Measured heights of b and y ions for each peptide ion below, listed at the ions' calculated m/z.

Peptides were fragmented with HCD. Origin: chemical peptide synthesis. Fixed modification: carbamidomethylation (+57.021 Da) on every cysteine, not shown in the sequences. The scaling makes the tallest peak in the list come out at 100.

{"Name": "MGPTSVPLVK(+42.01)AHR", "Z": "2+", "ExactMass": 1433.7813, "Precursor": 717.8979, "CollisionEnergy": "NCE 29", "data": {"862.526": [100, "y7"], "961.594": [10, "y8"], "1048.626": [10, "y9"], "623.867": [7, "y11(2+)"], "652.389": [6, "y5"], "431.767": [4, "y7(2+)"], "175.119": [3, "y1"], "387.170": [3, "b4"], "553.320": [3, "y4"], "383.215": [2, "y3"], "474.202": [2, "b5"], "573.270": [2, "b6"], "1149.674": [2, "y10"]}}

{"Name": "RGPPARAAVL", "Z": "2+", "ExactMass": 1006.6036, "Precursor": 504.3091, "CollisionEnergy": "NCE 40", "data": {"851.510": [100, "y9"], "794.488": [87, "y8"], "697.436": [59, "y7"], "318.190": [53, "b6(2+)"], "479.272": [39, "b5"], "389.228": [36, "b8(2+)"], "214.130": [31, "b2"], "132.102": [29, "y1"], "231.170": [16, "y2"], "353.709": [16, "b7(2+)"], "311.183": [14, "b3"], "777.448": [14, "b8"], "438.762": [11, "b9(2+)"], "397.748": [9, "y8(2+)"]}}

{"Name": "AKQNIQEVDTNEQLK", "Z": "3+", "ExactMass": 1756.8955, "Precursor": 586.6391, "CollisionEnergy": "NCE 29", "data": {"847.416": [100, "y7"], "732.389": [36, "y6"], "812.426": [34, "b7"], "946.484": [28, "y8"], "1075.527": [23, "y9"], "631.341": [19, "y5"], "555.325": [18, "b5"], "442.241": [14, "b4"], "200.139": [12, "b2"], "406.717": [12, "b7(2+)"], "683.383": [11, "b6"], "342.195": [10, "b6(2+)"], "517.298": [10, "y4"], "328.198": [8, "b3"], "147.113": [7, "y1"], "388.255": [6, "y3"], "260.197": [5, "y2"], "278.166": [4, "b5(2+)"], "911.495": [4, "b8"], "366.698": [3, "y6(2+)"], "424.211": [3, "y7(2+)"], "1026.521": [3, "b9"], "473.746": [2, "y8(2+)"], "513.764": [2, "b9(2+)"], "564.288": [2, "b10(2+)"], "843.936": [2, "y14(2+)"], "456.251": [1, "b8(2+)"], "1203.585": [1, "y10"]}}

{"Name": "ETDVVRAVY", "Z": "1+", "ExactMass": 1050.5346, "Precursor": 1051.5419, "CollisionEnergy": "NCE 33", "data": {"706.425": [100, "y6"], "700.362": [34, "b6"], "922.499": [27, "y8"], "445.193": [26, "b4"], "870.468": [23, "b8"], "346.124": [20, "b3"], "771.400": [15, "b7"], "508.288": [8, "y4"], "544.261": [8, "b5"], "607.356": [8, "y5"], "821.452": [8, "y7"]}}

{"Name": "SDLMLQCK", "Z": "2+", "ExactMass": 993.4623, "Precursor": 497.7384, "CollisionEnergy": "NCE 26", "data": {"548.286": [100, "y4"], "679.327": [98, "y5"], "316.150": [62, "b3"], "792.411": [59, "y6"], "203.066": [38, "b2"], "396.709": [31, "y6(2+)"], "307.143": [26, "y2"], "435.202": [25, "y3"], "447.191": [14, "b4"], "147.113": [8, "y1"], "560.275": [7, "b5"], "907.438": [7, "y7"], "340.167": [4, "y5(2+)"]}}

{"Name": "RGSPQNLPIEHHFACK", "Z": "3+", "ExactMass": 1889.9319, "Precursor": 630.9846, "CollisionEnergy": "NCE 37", "data": {"640.316": [100, "b6"], "526.273": [52, "b5"], "1138.546": [28, "y9"], "147.113": [26, "y1"], "662.308": [24, "y5"], "753.400": [23, "b7"], "301.162": [20, "b3"], "799.367": [18, "y6"], "307.143": [16, "y2"], "525.249": [15, "y4"], "1092.580": [11, "b10"], "320.662": [10, "b6(2+)"], "569.777": [10, "y9(2+)"], "263.640": [9, "b5(2+)"], "378.181": [9, "y3"], "928.409": [9, "y7"], "1041.493": [9, "y8"], "1229.639": [9, "b11"], "615.323": [8, "b11(2+)"], "400.187": [5, "y6(2+)"], "199.611": [4, "b4(2+)"], "331.658": [4, "y5(2+)"], "377.204": [4, "b7(2+)"], "398.215": [4, "b4"], "214.130": [3, "b2"]}}

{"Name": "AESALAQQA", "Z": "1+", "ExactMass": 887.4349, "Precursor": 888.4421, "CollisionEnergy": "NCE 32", "data": {"359.156": [100, "b4"], "201.087": [97, "b2"], "218.114": [82, "y2"], "472.240": [82, "b5"], "288.119": [73, "b3"], "543.277": [56, "b6"], "346.172": [35, "y3"], "671.336": [19, "b7"], "417.209": [16, "y4"], "799.394": [10, "b8"], "530.293": [6, "y5"], "688.362": [5, "y7"]}}

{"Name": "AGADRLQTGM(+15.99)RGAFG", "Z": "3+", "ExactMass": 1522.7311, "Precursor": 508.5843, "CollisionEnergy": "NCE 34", "data": {"726.854": [100, "y14(2+)"], "698.344": [50, "y13(2+)"], "129.066": [41, "b2"], "605.311": [40, "y11(2+)"], "651.323": [31, "b13(2+)"], "223.108": [22, "y2"], "662.825": [22, "y12(2+)"], "584.315": [16, "b6"], "615.804": [16, "b12(2+)"], "711.324": [16, "y7"], "812.372": [12, "y8"], "712.374": [10, "b7"], "471.231": [9, "b5"], "587.293": [7, "b11(2+)"], "654.303": [7, "y6"], "200.103": [3, "b3"], "356.690": [3, "b7(2+)"], "507.267": [3, "y5"], "724.857": [3, "b14(2+)"], "292.661": [2, "b6(2+)"], "940.431": [2, "y9"]}}

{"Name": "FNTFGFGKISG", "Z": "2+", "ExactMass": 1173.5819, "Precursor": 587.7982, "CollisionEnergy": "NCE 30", "data": {"262.119": [100, "b2"], "665.362": [77, "y7"], "812.430": [56, "y8"], "913.478": [52, "y9"], "363.166": [46, "b3"], "461.272": [44, "y5"], "163.071": [37, "y2"], "608.340": [25, "y6"], "1012.525": [15, "b9"], "899.441": [12, "b8"], "404.250": [9, "y4"]}}

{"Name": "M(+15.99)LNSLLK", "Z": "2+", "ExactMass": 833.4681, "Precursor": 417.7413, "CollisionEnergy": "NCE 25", "data": {"574.356": [100, "y5"], "147.113": [68, "y1"], "687.440": [36, "y6"], "260.197": [33, "y2"], "460.313": [21, "y4"], "261.127": [19, "b2"], "373.281": [7, "y3"], "375.170": [7, "b3"], "462.202": [4, "b4"], "575.286": [3, "b5"]}}